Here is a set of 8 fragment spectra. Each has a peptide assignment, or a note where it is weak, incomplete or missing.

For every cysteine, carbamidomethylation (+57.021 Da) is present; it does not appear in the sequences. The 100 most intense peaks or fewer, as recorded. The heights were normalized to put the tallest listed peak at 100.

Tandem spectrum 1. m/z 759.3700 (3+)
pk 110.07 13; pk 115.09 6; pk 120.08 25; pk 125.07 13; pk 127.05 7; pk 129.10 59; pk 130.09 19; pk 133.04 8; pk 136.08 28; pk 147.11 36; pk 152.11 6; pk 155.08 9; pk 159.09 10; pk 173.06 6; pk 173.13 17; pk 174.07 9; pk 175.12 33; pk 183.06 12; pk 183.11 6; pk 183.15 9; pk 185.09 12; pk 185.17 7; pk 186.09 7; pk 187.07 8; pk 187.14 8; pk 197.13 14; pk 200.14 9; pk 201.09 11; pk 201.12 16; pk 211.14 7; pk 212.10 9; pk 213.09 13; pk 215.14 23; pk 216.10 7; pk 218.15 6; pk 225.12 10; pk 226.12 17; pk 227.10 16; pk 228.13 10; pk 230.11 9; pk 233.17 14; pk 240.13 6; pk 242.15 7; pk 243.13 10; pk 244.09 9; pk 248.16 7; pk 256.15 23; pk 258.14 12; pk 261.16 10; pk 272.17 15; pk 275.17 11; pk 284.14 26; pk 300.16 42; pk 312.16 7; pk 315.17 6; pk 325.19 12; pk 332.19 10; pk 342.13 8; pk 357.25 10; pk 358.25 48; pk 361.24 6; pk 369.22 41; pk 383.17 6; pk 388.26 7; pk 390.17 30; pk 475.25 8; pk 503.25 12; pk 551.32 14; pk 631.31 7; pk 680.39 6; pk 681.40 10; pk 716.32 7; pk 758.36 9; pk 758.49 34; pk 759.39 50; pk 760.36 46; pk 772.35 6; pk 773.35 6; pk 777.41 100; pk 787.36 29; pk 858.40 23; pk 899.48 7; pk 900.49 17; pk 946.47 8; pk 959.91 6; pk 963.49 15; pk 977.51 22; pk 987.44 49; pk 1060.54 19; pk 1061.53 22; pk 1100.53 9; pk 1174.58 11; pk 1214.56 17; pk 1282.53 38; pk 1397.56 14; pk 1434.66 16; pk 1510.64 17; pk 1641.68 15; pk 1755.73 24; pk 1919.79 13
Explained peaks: 147.11: y1 +K; 275.17: y2 +Q; 388.26: y3 +I; 551.32: y4 +Y; 777.41: y6 +PE; 963.49: y7 +W; 1060.54: y8 +P; 1174.58: y9 +N; 200.14: b2 +KA; 716.32: b8; 787.36: b9 +A; 858.40: b10 +A; 987.44: b11 +E; 1100.53: b12 +L; 1214.56: b13 +N; 129.10: y1-H2O; 130.09: y1-NH3; 258.14: y2-NH3; 946.47: y7-NH3; 183.11: b2-NH3; 312.16: b3-NH3; 186.09: internal GGA; 325.19: internal LNP; 390.17: internal PEY; 503.25: internal PEYI; 631.31: internal PEYIQ; 136.08: immonium Y; 159.09: immonium W
Candidates, best first:
1. KAEEGSGGAAELNPWPEYIQK at M+2 (confidence 0.85)
2. KAEEGSGGAAELN[+0.9840]PWPEYIQK at M+1 (confidence 0.05)
PTMs: none | Formula: C101H152N26O34 | Observed mass: 2275.088 Da (M+2 peak)

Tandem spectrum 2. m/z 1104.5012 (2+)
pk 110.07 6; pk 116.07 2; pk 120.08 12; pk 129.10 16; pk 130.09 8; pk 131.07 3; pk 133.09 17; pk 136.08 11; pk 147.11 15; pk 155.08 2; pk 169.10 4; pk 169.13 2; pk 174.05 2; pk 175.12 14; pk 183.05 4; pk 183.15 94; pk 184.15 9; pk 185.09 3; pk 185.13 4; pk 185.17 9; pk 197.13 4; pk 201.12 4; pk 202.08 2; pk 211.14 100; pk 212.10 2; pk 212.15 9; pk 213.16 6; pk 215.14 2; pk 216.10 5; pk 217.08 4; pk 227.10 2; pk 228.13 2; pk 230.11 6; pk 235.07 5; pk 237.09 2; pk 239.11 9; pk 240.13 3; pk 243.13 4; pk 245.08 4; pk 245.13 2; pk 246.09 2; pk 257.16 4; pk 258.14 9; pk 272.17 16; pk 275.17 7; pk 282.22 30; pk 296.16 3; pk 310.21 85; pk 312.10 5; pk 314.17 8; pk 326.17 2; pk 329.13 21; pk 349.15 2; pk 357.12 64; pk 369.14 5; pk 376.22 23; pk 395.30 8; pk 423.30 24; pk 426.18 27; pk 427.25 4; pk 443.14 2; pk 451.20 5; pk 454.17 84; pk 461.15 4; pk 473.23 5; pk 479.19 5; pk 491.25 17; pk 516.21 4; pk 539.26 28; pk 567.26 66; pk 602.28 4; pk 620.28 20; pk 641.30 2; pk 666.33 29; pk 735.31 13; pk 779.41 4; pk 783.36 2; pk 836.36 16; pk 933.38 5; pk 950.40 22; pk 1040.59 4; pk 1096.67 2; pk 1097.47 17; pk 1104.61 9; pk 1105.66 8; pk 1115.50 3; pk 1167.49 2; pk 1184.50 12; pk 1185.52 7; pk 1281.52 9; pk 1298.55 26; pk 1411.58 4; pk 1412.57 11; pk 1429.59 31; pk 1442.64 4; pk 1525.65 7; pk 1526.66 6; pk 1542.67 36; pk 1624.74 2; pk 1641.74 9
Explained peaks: 147.11: y1 +K; 275.17: y2 +Q; 376.22: y3 +T; 491.25: y4 +D; 620.28: y5 +E; 735.31: y6 +D; 836.36: y7 +T; 950.40: y8 +N; 1097.47: y9 +F; 1184.50: y10 +S; 1298.55: y11 +N; 1429.59: y12 +M; 1542.67: y13 +L; 1641.74: y14 +V; 357.12: b3 +CN[-17.0265]V; 454.17: b4 +P; 567.26: b5 +L; 666.33: b6 +V; 779.41: b7 +L; 129.10: y1-H2O; 130.09: y1-NH3; 257.16: y2-H2O; 258.14: y2-NH3; 473.23: y4-H2O; 602.28: y5-H2O; 933.38: y8-NH3; 1281.52: y11-NH3; 1411.58: y12-H2O; 1412.57: y12-NH3; 1525.65: y13-NH3; 329.13: a3; 426.18: a4; 539.26: a5; 169.13: internal VP-CO; 183.15: internal PL-CO; 185.17: internal LV-CO; 197.13: internal VP; 202.08: internal NS; 211.14: internal PL; 212.10: internal TQ-H2O; 213.16: internal LV; 216.10: internal NT; 217.08: internal TD; 230.11: internal TQ; 245.08: internal DE; 245.13: internal LM; 246.09: internal MN; 310.21: internal VPL; 349.15: internal NSF; 423.30: internal PLVL; 461.15: internal TDED; 120.08: immonium F; 184.15: internal PL-CO isotope; 212.15: internal PL isotope; 1526.66: y13-NH3 isotope
Candidates, best first:
1. CN[-17.0265]VPLVLMNSFNTDEDTQK (confidence 0.75)
Observed mass: 2206.988 Da

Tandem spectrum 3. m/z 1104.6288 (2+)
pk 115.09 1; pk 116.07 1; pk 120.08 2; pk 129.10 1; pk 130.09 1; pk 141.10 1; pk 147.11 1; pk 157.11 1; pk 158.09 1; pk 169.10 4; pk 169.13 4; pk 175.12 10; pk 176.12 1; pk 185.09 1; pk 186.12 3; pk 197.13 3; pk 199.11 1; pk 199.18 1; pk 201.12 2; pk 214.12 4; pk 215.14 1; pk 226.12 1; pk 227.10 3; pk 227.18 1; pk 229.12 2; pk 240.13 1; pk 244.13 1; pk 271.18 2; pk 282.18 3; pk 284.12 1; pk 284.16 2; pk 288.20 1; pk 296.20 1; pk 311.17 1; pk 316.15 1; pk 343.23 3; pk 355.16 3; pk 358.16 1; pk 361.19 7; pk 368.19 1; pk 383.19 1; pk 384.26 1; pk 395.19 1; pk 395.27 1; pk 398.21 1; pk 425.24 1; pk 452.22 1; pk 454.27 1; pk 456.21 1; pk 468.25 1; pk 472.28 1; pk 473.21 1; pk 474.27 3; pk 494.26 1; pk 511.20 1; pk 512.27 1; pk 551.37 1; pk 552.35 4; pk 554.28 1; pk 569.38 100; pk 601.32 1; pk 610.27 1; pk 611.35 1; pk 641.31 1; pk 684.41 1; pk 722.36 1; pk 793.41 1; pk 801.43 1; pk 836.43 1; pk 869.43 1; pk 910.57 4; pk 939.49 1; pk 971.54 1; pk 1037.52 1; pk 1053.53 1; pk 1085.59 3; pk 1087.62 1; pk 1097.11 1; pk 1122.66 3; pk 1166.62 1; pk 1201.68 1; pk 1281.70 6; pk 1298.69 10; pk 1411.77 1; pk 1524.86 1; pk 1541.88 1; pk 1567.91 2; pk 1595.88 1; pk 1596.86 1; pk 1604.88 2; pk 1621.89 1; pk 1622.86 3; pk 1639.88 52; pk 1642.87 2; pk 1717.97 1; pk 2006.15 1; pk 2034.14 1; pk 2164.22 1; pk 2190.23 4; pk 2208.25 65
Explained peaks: 175.12: y1 +R; 288.20: y2 +L; 569.38: y5 +PAI; 684.41: y6 +D; 910.57: y8 +II; 1122.66: y10 +PD; 1621.89: y15; 214.12: b2 +NV; 361.19: b3 +F; 474.27: b4 +I; 1298.69: b12; 1411.77: b13 +I; 1524.86: b14 +I; 1639.88: b15 +D; 2034.14: b19; 157.11: y1-H2O; 158.09: y1-NH3; 271.18: y2-NH3; 384.26: y3-NH3; 552.35: y5-NH3; 1604.88: y15-NH3; 1717.97: y16-NH3; 1622.86: b15-NH3; 186.12: a2; 2006.15: a19; 2208.25: precursor; 141.10: internal PA-CO; 169.10: internal PA; 199.18: internal II-CO; 201.12: internal DI-CO; 227.18: internal II; 229.12: internal DI; 282.18: internal PAI; 284.12: internal DPA; 395.27: internal PAIL; 554.28: internal PDIID; 120.08: immonium F; 176.12: y1 isotope
Candidates, best first:
1. NVFIIGATNRPDIIDPAILR (confidence 0.90)
PTMs: none | Formula: C100H166N28O28 | Precursor error: +0.2 ppm | Observed mass: 2207.243 Da

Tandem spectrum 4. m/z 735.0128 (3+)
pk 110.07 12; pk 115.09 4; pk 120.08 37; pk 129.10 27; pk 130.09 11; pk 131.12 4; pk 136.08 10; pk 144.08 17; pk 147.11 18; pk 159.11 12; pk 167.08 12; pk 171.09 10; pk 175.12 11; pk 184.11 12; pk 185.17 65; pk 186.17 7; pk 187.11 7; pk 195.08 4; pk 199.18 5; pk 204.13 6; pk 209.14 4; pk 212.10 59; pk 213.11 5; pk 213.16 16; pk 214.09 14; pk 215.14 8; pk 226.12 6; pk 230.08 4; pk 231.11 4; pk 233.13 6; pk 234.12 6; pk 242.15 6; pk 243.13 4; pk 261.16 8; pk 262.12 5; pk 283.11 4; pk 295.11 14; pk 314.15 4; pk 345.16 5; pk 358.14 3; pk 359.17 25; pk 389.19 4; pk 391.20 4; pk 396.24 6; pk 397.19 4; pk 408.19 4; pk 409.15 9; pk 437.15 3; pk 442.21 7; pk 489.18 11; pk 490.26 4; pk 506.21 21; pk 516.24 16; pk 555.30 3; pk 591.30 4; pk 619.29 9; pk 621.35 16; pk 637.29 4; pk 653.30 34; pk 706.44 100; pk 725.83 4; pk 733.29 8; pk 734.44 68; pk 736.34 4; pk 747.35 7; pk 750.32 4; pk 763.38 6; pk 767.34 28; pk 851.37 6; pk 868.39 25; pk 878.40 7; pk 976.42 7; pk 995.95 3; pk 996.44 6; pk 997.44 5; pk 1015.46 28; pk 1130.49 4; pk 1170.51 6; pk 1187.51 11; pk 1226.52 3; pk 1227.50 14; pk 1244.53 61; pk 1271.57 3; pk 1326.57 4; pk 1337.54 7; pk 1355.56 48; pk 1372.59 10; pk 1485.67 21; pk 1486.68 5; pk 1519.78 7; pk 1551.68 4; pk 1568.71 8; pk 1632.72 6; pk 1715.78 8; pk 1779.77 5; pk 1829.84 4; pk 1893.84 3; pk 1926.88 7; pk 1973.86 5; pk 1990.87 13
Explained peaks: 147.11: y1 +K; 204.13: y2 +G; 261.16: y3 +G; 516.24: y6 +N[-17.0265]GT; 653.30: y7 +H; 767.34: y8 +N; 868.39: y9 +T; 1015.46: y10 +F; 1130.49: y11 +D; 1187.51: y12 +G; 1244.53: y13 +G; 1372.59: y14 +Q; 1485.67: y15 +L; 1632.72: y16 +M[+15.9949]; 1779.77: y17 +F; 1893.84: y18 +N; 1990.87: y19 +P; 995.95: y19++; 213.16: b2 +VI; 129.10: y1-H2O; 130.09: y1-NH3; 187.11: y2-NH3; 750.32: y8-NH3; 851.37: y9-NH3; 1226.52: y13-H2O; 1227.50: y13-NH3; 1355.56: y14-NH3; 1568.71: y16-CH4SO; 1715.78: y17-CH4SO; 1926.88: y19-CH4SO; 1973.86: y19-NH3; 185.17: a2; 184.11: internal PN-CO; 212.10: internal PN; 230.08: internal GGD; 234.12: internal NF-CO; 242.15: internal LQ; 262.12: internal NF; 295.11: internal FM[+15.9949]; 358.14: internal QGGD; 359.17: internal PNF; 389.19: internal M[+15.9949]LQ; 408.19: internal FM[+15.9949]L; 409.15: internal NFM[+15.9949]; 506.21: internal PNFM[+15.9949]; 619.29: internal PNFM[+15.9949]L; 747.35: internal PNFM[+15.9949]LQ; 110.07: immonium H; 120.08: immonium F; 186.17: a2 isotope; 213.11: internal PN isotope; 996.44: y19++ isotope; 1486.68: y15 isotope
Candidates, best first:
1. VIPNFM[+15.9949]LQGGDFTNHN[-17.0265]GTGGK (confidence 0.70)
Observed mass: 2202.017 Da

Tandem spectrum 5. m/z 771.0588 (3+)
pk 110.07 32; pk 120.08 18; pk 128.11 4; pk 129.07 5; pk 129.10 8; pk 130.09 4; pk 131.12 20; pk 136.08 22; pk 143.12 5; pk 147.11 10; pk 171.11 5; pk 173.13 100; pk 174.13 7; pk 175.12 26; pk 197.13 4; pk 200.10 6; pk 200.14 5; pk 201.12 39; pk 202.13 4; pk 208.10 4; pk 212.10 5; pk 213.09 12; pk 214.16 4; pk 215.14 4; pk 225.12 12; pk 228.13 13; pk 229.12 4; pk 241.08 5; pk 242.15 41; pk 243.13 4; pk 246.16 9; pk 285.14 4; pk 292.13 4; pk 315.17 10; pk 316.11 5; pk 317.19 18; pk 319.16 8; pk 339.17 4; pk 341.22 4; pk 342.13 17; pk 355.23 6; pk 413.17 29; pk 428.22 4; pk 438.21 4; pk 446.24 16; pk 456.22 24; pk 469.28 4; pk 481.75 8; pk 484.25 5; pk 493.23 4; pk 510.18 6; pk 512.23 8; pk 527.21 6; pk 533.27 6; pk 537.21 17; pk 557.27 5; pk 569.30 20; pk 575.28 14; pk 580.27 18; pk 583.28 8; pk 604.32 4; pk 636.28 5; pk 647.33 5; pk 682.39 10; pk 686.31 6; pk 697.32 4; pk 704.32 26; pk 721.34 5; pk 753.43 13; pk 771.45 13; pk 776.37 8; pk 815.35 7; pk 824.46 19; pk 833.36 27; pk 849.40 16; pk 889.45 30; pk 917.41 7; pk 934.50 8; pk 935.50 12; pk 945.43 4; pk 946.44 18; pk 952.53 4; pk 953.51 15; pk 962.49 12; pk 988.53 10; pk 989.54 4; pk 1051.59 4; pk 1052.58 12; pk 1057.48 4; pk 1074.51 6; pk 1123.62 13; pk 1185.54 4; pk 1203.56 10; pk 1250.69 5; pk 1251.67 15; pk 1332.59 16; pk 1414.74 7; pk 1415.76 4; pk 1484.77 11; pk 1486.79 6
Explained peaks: 147.11: y1 +K; 319.16: y3 +GD; 456.22: y4 +H; 569.30: y5 +L; 682.39: y6 +I; 753.43: y7 +A; 824.46: y8 +A; 953.51: y9 +Q[+0.9840]; 1052.58: y10 +V; 1123.62: y11 +A; 1251.67: y13 +GA; 1414.74: y14 +Y; 201.12: b2 +SI; 315.17: b3 +N; 129.10: y1-H2O; 130.09: y1-NH3; 438.21: y4-H2O; 935.50: y9-H2O; 1074.51: b22-NH3++; 173.13: a2; 200.10: internal GAA; 242.15: internal AVA; 292.13: internal AYG; 316.11: internal DEA; 342.13: internal PDE; 413.17: internal PDEA; 512.23: internal PDEAV; 583.28: internal PDEAVA; 110.07: immonium H; 136.08: immonium Y; 174.13: a2 isotope; 202.13: b2 isotope
Candidates, best first:
1. SINPDEAVAYGAAVQ[+0.9840]AAILHGDK (confidence 0.98)
PTMs: deamidation on Q15 | Formula: C101H159N27O35 | Precursor error: +2.3 ppm | Observed mass: 2310.155 Da

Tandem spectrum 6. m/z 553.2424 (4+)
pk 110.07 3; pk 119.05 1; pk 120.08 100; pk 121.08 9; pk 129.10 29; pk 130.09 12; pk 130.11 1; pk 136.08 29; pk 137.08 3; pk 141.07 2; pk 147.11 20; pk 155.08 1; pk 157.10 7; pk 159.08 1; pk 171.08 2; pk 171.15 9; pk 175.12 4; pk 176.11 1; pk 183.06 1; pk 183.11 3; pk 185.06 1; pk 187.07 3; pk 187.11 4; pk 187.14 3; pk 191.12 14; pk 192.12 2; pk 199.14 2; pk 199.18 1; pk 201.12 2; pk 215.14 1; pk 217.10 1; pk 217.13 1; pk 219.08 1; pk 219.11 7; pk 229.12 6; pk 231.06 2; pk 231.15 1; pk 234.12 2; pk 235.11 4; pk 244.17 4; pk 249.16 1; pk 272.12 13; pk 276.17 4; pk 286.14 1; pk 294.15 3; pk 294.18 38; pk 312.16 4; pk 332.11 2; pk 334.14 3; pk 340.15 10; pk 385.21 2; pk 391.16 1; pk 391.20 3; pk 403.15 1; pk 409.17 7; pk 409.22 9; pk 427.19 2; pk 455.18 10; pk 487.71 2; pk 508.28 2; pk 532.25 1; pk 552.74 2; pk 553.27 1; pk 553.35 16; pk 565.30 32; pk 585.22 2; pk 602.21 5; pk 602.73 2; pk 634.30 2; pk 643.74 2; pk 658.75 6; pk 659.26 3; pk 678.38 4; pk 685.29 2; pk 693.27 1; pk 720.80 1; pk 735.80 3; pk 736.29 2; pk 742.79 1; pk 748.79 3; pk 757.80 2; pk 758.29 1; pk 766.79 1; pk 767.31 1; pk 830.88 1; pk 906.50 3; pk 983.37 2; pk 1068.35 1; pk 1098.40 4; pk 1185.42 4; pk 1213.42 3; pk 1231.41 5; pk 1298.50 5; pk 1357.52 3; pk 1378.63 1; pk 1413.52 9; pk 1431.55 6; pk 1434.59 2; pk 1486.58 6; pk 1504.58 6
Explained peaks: 147.11: y1 +K; 294.18: y2 +F; 508.28: y4 +VD; 565.30: y5 +G; 678.38: y6 +I; 830.88: y14++; 219.11: b2 +FA; 334.14: b3 +D; 1068.35: b9; 1231.41: b10 +Y; 1431.55: b12 +IS; 129.10: y1-H2O; 130.09: y1-NH3; 276.17: y2-H2O; 391.20: y3-H2O; 1378.63: y12-H2O; 1213.42: b10-H2O; 1413.52: b12-H2O; 191.12: a2; 157.10: internal GV; 159.08: internal AD-CO; 183.11: internal IS-H2O; 187.07: internal AD; 187.14: internal TI-CO; 201.12: internal IS; 215.14: internal TI; 231.06: internal DD; 272.12: internal GVD; 332.11: internal DDT; 385.21: internal IGVD; 120.08: immonium F; 136.08: immonium Y; 121.08: immonium F isotope; 130.11: y1-H2O isotope; 137.08: immonium Y isotope; 192.12: a2 isotope
Candidates, best first:
1. FADDTYTESYISTIGVDFK plus a calcium ion in place of two protons (+37.947 Da), site not determined (confidence 0.90)
Observed mass: 2208.940 Da

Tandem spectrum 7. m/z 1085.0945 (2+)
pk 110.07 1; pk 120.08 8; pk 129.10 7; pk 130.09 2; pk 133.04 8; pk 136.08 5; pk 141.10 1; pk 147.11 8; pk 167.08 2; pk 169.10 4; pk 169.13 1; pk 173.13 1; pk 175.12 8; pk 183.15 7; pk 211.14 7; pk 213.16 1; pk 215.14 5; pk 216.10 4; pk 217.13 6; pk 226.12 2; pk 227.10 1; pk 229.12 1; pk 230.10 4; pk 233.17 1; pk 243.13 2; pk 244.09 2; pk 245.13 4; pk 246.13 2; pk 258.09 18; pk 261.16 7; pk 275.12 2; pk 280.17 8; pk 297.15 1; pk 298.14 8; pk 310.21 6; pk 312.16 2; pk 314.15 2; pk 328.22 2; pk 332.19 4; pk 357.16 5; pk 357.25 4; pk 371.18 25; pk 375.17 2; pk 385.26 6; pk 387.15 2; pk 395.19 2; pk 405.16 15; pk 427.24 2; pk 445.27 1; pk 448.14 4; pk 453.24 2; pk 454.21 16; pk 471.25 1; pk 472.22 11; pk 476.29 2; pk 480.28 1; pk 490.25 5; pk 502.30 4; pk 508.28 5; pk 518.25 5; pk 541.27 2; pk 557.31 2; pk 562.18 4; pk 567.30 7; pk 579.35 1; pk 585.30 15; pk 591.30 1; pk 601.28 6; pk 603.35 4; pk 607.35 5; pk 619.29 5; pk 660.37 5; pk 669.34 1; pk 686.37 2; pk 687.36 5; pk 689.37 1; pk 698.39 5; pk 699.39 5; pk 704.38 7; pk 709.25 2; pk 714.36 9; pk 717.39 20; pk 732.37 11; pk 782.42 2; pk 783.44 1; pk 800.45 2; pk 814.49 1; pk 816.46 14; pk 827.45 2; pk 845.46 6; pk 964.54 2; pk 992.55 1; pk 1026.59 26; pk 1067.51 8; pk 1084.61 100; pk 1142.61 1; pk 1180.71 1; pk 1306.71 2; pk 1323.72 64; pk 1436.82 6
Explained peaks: 147.11: y1 +K; 261.16: y2 +N; 332.19: y3 +A; 445.27: y4 +L; 502.30: y5 +G; 603.35: y6 +T; 660.37: y7 +G; 717.39: y8 +G; 816.46: y9 +V; 1026.59: y11 +PI; 1323.72: y14 +PAE; 1436.82: y15 +I; 245.13: b2 +FP; 405.16: b3 +C; 518.25: b4 +L; 619.29: b5 +T; 732.37: b6 +L; 845.46: b7 +I; 1142.61: b10 +PAE; 129.10: y1-H2O; 130.09: y1-NH3; 699.39: y8-H2O; 1306.71: y14-NH3; 387.15: b3-H2O; 601.28: b5-H2O; 714.36: b6-H2O; 827.45: b7-H2O; 217.13: a2; 490.25: a4; 591.30: a5; 141.10: internal PA-CO; 169.10: internal PA; 183.15: internal IP-CO; 211.14: internal IP; 213.16: internal IV; 215.14: internal LT; 216.10: internal GGT; 227.10: internal EP; 230.10: internal PC-CO; 258.09: internal PC; 298.14: internal PAE; 310.21: internal PIV; 328.22: internal LTL; 357.16: internal CLT-H2O; 371.18: internal PCL; 375.17: internal CLT; 395.19: internal PAEP; 472.22: internal PCLT; 508.28: internal PAEPI; 585.30: internal PCLTL; 607.35: internal PAEPIV; 698.39: internal PCLTLI; 120.08: immonium F; 133.04: immonium C(cam)
Candidates, best first:
1. FPCLTLIPAEPIVGGTGLANK at M+1 (confidence 0.99)
PTMs: only the fixed ones | Formula: C99H162N24O28S | Observed mass: 2168.174 Da (M+1 peak)

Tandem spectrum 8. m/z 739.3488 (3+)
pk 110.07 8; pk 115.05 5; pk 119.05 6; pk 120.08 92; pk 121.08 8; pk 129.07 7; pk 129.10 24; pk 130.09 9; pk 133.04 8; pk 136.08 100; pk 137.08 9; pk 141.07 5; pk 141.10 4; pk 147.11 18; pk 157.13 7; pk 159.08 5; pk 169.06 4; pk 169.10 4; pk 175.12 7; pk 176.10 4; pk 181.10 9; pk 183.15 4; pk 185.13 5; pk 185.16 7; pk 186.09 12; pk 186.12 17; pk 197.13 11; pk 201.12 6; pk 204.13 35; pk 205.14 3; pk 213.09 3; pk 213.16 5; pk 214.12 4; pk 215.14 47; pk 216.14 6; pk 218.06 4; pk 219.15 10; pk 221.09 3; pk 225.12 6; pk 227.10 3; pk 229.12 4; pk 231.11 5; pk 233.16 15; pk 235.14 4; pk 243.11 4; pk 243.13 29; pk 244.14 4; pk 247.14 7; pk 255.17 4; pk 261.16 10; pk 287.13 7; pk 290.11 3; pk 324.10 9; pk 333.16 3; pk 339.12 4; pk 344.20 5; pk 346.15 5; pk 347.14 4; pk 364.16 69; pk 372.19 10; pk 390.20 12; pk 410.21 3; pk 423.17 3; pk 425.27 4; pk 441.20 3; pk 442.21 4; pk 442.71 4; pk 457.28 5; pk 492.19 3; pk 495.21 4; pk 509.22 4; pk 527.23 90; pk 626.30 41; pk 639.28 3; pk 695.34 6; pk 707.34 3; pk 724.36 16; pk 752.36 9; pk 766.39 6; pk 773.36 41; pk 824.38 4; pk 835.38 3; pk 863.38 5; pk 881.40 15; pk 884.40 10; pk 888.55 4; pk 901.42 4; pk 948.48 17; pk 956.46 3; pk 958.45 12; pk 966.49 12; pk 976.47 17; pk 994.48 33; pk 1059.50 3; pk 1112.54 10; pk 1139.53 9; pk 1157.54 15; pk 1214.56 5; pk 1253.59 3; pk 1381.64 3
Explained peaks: 147.11: y1 +K; 204.13: y2 +G; 364.16: y3 +C; 527.23: y4 +Y; 626.30: y5 +V; 773.36: y6 +F; 901.42: y7 +Q; 958.45: y8 +G; 1059.50: y9 +T; 243.13: b2 +EL; 390.20: b3 +F; 824.38: b7; 881.40: b8 +G; 994.48: b9 +L; 1157.54: b10 +Y; 129.10: y1-H2O; 130.09: y1-NH3; 186.12: y2-H2O; 346.15: y3-H2O; 347.14: y3-NH3; 884.40: y7-NH3; 225.12: b2-H2O; 372.19: b3-H2O; 863.38: b8-H2O; 976.47: b9-H2O; 1139.53: b10-H2O; 215.14: a2; 966.49: a9; 141.07: internal TG-H2O; 141.10: internal AP-CO; 157.13: internal IA-CO; 159.08: internal TG; 169.10: internal AP; 185.13: internal IA; 186.09: internal GQ; 218.06: internal CG; 219.15: internal FV-CO; 233.16: internal LF-CO; 247.14: internal FV; 261.16: internal LF; 287.13: internal TGQ; 324.10: internal YC; 333.16: internal GQF; 410.21: internal FVY; 423.17: internal VYC; 120.08: immonium F; 133.04: immonium C(cam); 136.08: immonium Y; 121.08: immonium F isotope; 137.08: immonium Y isotope; 205.14: y2 isotope; 216.14: a2 isotope; 244.14: b2 isotope
Candidates, best first:
1. ELFIAPEGLYTGQFVYCGK plus an aluminium ion in place of three protons (+23.958 Da), site not determined (confidence 0.90)
Observed mass: 2215.025 Da

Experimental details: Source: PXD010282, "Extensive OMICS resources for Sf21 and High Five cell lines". Species in the dataset: Spodoptera frugiperda and Trichoplusia ni. Protease for the digest: trypsin. The software merged each recognised isotope cluster into one peak at charge 1.